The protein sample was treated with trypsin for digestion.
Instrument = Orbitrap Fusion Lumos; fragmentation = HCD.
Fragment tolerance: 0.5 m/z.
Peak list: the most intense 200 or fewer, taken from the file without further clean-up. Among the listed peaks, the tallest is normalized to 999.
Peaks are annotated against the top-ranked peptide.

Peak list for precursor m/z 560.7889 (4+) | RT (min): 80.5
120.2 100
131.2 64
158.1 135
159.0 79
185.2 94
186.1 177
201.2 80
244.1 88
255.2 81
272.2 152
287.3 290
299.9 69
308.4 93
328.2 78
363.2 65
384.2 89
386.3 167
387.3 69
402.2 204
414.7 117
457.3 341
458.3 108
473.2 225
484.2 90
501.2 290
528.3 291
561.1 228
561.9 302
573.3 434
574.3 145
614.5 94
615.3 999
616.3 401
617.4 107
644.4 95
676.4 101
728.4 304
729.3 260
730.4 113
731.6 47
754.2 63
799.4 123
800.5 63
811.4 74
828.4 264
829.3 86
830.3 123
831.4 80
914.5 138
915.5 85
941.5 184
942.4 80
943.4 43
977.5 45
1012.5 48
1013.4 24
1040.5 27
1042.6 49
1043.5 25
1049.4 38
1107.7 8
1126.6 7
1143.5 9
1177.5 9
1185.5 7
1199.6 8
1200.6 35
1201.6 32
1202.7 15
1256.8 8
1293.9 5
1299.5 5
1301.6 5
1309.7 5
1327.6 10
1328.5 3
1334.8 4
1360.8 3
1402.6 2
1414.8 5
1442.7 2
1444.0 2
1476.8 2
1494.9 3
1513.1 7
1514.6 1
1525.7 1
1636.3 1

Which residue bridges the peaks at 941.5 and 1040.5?
Gap 99.0: valine (V), residue mass 99.1.

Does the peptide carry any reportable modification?
Modifications to report: none.

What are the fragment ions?
y2 +PR 272.2, y3 +N 386.3, y4 +A 457.3, y5 +A 528.3, y6 +S 615.3, y6^2 308.4, y7 +I 728.4, y8 +A 799.4, y9 +D 914.5, y10 +Q 1042.6, y11 +T 1143.5, y12 +G 1200.6, b2 +NA 186.1, b4 +SE 402.2, b5 +V 501.2, b8 +PMV 828.4, b8^2 414.7, b9 +L 941.5, b10 +V 1040.5, b4-H2O 384.2, b5-NH3 484.2, b8-NH3 811.4, a5 473.2, a10 1012.5, a2 or y1-NH3 158.1, b3-H2O or y2-NH3 255.2, y4+i 458.3, y6+i 616.3, y8+i 800.5, b8+i 829.3, y9+i 915.5, b9+i 942.4, y10+i 1043.5, y12+i 1201.6

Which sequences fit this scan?
NASEVPMVLVGTQDAISAANPR
Match confidence: secure, 99%

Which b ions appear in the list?
b2, b4, b5, b8, b9 and b10.

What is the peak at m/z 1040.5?
m/z 1040.5 represents b10, namely the first 10 residues (NASEVPMVLV), charge 1+.

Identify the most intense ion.
The peak at m/z 615.3 is assigned to y6, which represents the last 6 residues (SAANPR), charge 1+.